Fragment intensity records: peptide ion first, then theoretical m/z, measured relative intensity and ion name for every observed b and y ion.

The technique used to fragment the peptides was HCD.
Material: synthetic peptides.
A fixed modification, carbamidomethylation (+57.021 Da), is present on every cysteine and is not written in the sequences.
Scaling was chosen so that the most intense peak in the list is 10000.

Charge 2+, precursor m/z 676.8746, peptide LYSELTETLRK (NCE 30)
```text
147.1128 <300> = y1
277.1547 <3201> = b2
303.2139 <500> = y2
364.1867 <900> = b3
416.2980 <400> = y3
430.7636 <600> = y7++
493.2293 <1000> = b4
495.2849 <400> = y8++
517.3456 <1300> = y4
538.8010 <4199> = y9++
603.8219 <100> = b10++
606.3134 <200> = b5
620.3326 <2800> = y10++
646.3882 <1801> = y5
707.3610 <100> = b6
747.4359 <5898> = y6
860.5200 <3301> = y7
989.5626 <2000> = y8
1076.5946 <10000> = y9
1206.6365 <300> = b10
1239.6580 <1000> = y10
```

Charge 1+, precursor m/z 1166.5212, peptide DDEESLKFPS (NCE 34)
```text
203.1026 <3000> = y2
231.0612 <1700> = b2
350.1711 <1500> = y3
360.1038 <5098> = b3
478.2660 <1700> = y4
489.1464 <4299> = b4
576.1784 <6602> = b5
591.3501 <200> = y5
678.3821 <200> = y6
689.2625 <2000> = b6
817.3574 <700> = b7
964.4258 <10000> = b8
1061.4786 <300> = b9
```

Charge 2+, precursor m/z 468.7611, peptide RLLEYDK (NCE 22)
```text
147.1128 <5601> = y1
262.1397 <2100> = y2
270.1924 <100> = b2
383.2765 <1000> = b3
425.2031 <2900> = y3
512.3191 <5498> = b4
554.2457 <500> = y4
667.3297 <100> = y5
675.3824 <3000> = b5
780.4138 <300> = y6
790.4094 <10000> = b6
```

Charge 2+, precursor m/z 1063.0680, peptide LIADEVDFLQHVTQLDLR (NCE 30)
```text
175.1190 <1000> = y1
227.1754 <1801> = b2
288.2030 <10000> = y2
298.2125 <400> = b3
403.2299 <1300> = y3
413.2395 <700> = b4
516.3140 <1000> = y4
542.2820 <1300> = b5
611.8488 <200> = y10++
641.3505 <600> = b6
644.3726 <900> = y5
685.3830 <1200> = y11++
742.8964 <900> = y12++
745.4203 <4700> = y6
756.3774 <1400> = b7
792.4307 <800> = y13++
844.4887 <2900> = y7
856.9520 <2000> = y14++
903.4458 <1300> = b8
914.4654 <1000> = y15++
949.9839 <3000> = y16++
981.5476 <5601> = y8
1006.5260 <600> = y17++
1016.5299 <500> = b9
1109.6062 <4299> = y9
1144.5885 <400> = b10
1222.6902 <2600> = y10
1281.6473 <1100> = b11
1369.7587 <1700> = y11
1380.7158 <1300> = b12
1481.7634 <300> = b13
1484.7856 <2600> = y12
1583.8540 <700> = y13
1609.8220 <100> = b14
1722.9061 <200> = b15
1827.9236 <100> = y15
1837.9331 <900> = b16
1898.9607 <200> = y16
```

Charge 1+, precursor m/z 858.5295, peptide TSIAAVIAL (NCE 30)
```text
189.0870 <500> = b2
203.1390 <1000> = y2
302.1711 <2000> = b3
316.2231 <750> = y3
373.2082 <3250> = b4
444.2453 <9248> = b5
543.3137 <10000> = b6
656.3978 <1500> = b7
```

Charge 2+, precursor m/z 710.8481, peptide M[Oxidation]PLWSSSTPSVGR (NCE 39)
```text
175.1190 <2000> = y1
232.1404 <1200> = y2
245.0954 <5601> = b2
331.2088 <600> = y3
358.1795 <5601> = b3
418.2408 <400> = y4
515.2936 <4700> = y5
544.2588 <300> = b4
616.3413 <1100> = y6
703.3734 <2100> = y7
790.4053 <3999> = y8
877.4374 <10000> = y9
1063.5167 <7700> = y10
1176.6007 <1801> = y11
1273.6536 <700> = y12
```

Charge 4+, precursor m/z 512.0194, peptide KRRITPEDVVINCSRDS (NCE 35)
```text
106.0499 <800> = y1
312.6239 <100> = y5++
332.8577 <100> = b8+++
369.6454 <200> = y6++
377.1779 <200> = y3
441.2694 <200> = b7++
464.2100 <1200> = y4
498.7829 <10000> = b8++
548.3171 <6099> = b9++
597.8513 <6401> = b10++
624.2406 <1801> = y5
654.3933 <700> = b11++
711.4148 <400> = b12++
738.2835 <3201> = y6
851.3676 <1000> = y7
```

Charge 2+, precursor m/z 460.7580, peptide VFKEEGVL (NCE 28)
```text
132.1019 <10000> = y1
231.1703 <600> = y2
247.1441 <1600> = b2
345.6765 <500> = b6++
375.2391 <300> = b3
395.2107 <400> = b7++
411.2238 <100> = y7++
417.2344 <200> = y4
504.2816 <600> = b4
546.2770 <200> = y5
633.3243 <800> = b5
674.3719 <8301> = y6
690.3457 <7598> = b6
789.4141 <5801> = b7
821.4404 <5801> = y7
```

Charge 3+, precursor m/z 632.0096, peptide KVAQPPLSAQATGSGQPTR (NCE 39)
```text
175.1190 <2400> = y1
262.6632 <1000> = b5++
299.2078 <400> = b3
373.2194 <5298> = y3
411.2476 <300> = b8++
427.2664 <2700> = b4
501.2780 <400> = y4
524.3191 <2000> = b5
558.2994 <3601> = y5
645.3315 <3101> = y6
702.3529 <10000> = y7
734.4559 <1801> = b7
803.4006 <8501> = y8
821.4880 <2100> = b8
874.4377 <6602> = y9
892.5251 <2200> = b9
1002.4963 <1600> = y10
1020.5837 <300> = b10
1073.5334 <400> = y11
1160.5654 <800> = y12
```

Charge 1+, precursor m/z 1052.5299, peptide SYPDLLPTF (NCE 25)
```text
251.1026 <220> = b2
267.1339 <549> = y2
364.1867 <10000> = y3
463.1823 <549> = b4
477.2708 <2856> = y4
576.2664 <4395> = b5
590.3548 <110> = y5
689.3505 <8789> = b6
786.4033 <330> = b7
802.4345 <3845> = y7
887.4509 <330> = b8
```